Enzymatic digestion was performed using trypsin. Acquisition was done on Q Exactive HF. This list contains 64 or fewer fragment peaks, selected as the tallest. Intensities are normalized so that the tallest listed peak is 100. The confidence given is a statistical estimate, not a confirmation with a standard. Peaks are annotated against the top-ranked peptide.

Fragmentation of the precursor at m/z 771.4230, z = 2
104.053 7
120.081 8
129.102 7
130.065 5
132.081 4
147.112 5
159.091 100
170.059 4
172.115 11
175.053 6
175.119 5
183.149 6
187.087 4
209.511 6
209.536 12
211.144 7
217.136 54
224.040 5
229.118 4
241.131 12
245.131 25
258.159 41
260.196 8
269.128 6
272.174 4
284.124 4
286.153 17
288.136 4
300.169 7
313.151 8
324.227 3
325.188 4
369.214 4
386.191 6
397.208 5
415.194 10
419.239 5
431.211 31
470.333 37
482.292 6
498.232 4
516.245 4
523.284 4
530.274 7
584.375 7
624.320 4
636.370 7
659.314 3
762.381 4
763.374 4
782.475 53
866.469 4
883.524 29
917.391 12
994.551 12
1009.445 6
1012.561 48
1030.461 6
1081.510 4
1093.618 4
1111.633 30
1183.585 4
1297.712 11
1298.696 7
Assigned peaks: 147.112 y1 +K, 260.196 y2 +L, 470.333 y4 +PL, 584.375 y5 +N, 782.475 y7 +PT, 883.524 y8 +T, 1012.561 y9 +E, 1111.633 y10 +V, 1297.712 y11 +W, 245.131 b2 +MI, 431.211 b3 +W, 530.274 b4 +V, 659.314 b5 +E, 129.102 y1-H2O, 994.551 y9-H2O, 1093.618 y10-H2O, 217.136 a2, 183.149 int(PL-CO), 211.144 int(PL), 229.118 int(VE), 258.159 int(WV-CO), 272.174 int(IW-CO), 286.153 int(WV), 300.169 int(IW), 313.151 int(PTN), 324.227 int(PLL), 325.188 int(NPL), 415.194 int(WVE), 516.245 int(WVET), 523.284 int(PTNPL), 636.370 int(PTNPLL), 104.053 M immonium, 159.091 W immonium
Top hit: MIWVETPTNPLLK (prob. 0.99)
Elemental formula: C72H116N16O19S
Calculated monoisotopic mass: 1540.8323 Da
Mass error: -0.6 ppm
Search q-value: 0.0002
Order not fixed by the main ion series: M1-I2, P7-T8, P10-L11